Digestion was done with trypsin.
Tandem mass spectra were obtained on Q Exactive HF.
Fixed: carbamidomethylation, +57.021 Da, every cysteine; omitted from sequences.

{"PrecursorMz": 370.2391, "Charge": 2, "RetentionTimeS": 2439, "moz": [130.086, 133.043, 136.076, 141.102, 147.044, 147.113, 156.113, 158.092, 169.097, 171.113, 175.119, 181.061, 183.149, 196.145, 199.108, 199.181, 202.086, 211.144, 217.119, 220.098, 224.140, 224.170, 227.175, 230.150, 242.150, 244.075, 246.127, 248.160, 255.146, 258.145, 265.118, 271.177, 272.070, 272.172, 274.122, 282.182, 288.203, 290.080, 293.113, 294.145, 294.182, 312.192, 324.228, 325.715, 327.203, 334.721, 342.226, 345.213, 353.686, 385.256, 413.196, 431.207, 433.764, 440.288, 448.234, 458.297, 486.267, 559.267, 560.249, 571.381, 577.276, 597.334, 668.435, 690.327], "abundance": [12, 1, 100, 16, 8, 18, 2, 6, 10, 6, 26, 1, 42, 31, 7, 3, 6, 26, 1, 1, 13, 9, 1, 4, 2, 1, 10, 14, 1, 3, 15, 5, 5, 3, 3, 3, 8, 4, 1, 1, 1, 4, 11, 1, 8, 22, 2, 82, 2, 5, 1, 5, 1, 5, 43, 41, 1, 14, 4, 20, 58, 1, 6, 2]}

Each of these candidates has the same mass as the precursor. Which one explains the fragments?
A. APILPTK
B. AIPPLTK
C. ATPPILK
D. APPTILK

Option: A; peptide: APILPTK. b and y ions matched: 9 for A, 6 for B, 3 for C and 5 for D.

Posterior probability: 99%
Annotation:
ion	m/z
y3	345.213
y4	458.297
y6²⁺	334.721
y5	571.381
y1	147.113
a2	141.102
y2	248.160
y1-NH3	130.086
PIL internal	324.228
b2	169.097
y3-H2O	327.203
y6	668.435
y4-H2O	440.288
y2-H2O	230.150
LPT internal	312.192
b3	282.182
y6-H2O²⁺	325.715
LPT-H2O internal	294.182